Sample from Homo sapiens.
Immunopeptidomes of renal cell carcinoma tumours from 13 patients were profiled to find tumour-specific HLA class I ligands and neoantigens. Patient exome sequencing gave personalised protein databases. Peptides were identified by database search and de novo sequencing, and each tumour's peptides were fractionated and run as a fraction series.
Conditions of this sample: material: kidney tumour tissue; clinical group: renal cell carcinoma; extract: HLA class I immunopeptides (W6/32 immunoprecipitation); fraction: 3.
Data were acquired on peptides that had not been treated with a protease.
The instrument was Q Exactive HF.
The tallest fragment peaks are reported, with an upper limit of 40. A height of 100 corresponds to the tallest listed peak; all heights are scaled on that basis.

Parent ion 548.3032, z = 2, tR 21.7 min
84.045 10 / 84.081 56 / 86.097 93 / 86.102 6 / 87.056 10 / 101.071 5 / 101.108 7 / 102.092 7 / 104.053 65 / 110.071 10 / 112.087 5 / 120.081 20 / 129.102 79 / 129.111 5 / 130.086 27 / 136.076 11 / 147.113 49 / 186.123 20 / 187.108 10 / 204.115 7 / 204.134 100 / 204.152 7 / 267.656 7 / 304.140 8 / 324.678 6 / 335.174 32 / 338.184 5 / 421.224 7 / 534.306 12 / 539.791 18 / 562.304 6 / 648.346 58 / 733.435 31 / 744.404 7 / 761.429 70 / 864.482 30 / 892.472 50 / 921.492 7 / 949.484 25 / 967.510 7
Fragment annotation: y1 +K (147.11), y2 +G (204.13), y3 +M (335.17), y5 +NL (562.30), b3 +RTY (421.22), b4 +L (534.31), b4^2 (267.66), b5 +N (648.35), b5^2 (324.68), b6 +L (761.43), b7 +M (892.47), b8 +G (949.48), y1-H2O (129.10), y1-NH3 (130.09), y2-H2O (186.12), y2-NH3 (187.11), y8-H2O (921.49), b6-NH3 (744.40), a1 (129.11), a6 (733.44), a7 (864.48), p-NH3^2 (539.79), imm K-NH3 (84.08), imm L/I (86.10), imm N (87.06), imm K (101.11), imm M (104.05), imm R-NH3 (112.09), imm Y (136.08)
Likeliest peptide: RTYLNLMGK (prob. 99%)
Mods: none | Explained intensity: 91% | Cleavages seen: 6 of 8 | Protein's organism: Homo sapiens | Neutral mass: 1094.592 Da | Residues whose order the peaks leave open: R1-Y3